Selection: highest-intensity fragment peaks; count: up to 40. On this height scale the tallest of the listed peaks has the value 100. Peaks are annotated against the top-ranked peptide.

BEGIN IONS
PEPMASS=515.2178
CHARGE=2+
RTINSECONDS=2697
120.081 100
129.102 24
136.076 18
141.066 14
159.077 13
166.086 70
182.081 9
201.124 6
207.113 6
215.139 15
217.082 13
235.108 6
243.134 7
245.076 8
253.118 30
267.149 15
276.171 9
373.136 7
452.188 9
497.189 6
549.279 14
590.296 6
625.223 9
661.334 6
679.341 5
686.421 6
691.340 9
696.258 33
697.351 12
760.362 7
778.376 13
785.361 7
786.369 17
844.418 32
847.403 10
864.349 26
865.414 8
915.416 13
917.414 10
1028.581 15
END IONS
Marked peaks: y1 +F = 166.09; y7 = 785.36; b2 +DE = 245.08; b5 +NEH = 625.22; b6 +A = 696.26; b8 +PA = 864.35; a2 = 217.08; internal-ENE = 373.14; internal-NEHA = 452.19; imm(F) = 120.08
Hits:
  DENEHAPAF, confident
Formula: C44H60N12O17; Share of listed intensity explained: 44%; Bonds covered: 4 of 8; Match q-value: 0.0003; Protein: Protocadherin-16 (DCHS1, Q96JQ0); Species: Homo sapiens
Further peaks fit a co-eluting peptide: GEFKQTSSF (2+), giving y2 = 253.12; b5 = 590.30; b6 = 691.34; y6 = 697.35; b7 = 778.38; y7 = 844.42

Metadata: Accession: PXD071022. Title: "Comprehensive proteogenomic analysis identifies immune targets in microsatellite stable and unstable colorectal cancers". The sample originates from Homo sapiens. Sample details: material: primary tumor tissue (large intestine); clinical group: colorectal adenocarcinoma; extract: HLA class I peptides (W6/32 immunoprecipitation). The workflow contained no protease digestion step. Mass spectrometer: Orbitrap Ascend.